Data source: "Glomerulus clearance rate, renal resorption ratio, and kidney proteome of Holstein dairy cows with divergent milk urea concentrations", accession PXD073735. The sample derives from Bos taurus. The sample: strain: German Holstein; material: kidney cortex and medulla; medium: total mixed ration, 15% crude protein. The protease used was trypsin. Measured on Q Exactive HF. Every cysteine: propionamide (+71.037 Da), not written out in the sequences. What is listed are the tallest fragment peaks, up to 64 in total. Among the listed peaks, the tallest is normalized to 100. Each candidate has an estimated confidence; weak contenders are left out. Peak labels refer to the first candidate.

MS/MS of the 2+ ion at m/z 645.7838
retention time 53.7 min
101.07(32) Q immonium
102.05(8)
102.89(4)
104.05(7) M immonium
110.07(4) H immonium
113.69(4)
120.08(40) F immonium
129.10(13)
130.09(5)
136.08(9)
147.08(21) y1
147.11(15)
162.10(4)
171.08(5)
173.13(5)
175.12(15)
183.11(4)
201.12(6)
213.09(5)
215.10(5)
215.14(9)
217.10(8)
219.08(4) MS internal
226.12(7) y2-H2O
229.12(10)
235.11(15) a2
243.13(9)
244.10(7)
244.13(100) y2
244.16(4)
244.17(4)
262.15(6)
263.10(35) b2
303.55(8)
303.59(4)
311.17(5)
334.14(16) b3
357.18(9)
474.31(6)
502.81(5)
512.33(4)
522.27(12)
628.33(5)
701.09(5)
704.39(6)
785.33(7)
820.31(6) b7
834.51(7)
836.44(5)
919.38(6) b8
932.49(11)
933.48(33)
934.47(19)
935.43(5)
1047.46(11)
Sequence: FDAMSMHVQPQ
Est. probability: 0.99
Formula: C55H83N15O17S2
Calculated mass: 1289.5533 Da
Error: -0.2 ppm
Cleavages seen: 6 of 10
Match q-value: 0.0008
Protein match: Villin-1 (VIL1, Q3SZP7)
Location: 375-385
Neutral mass: 1289.553 Da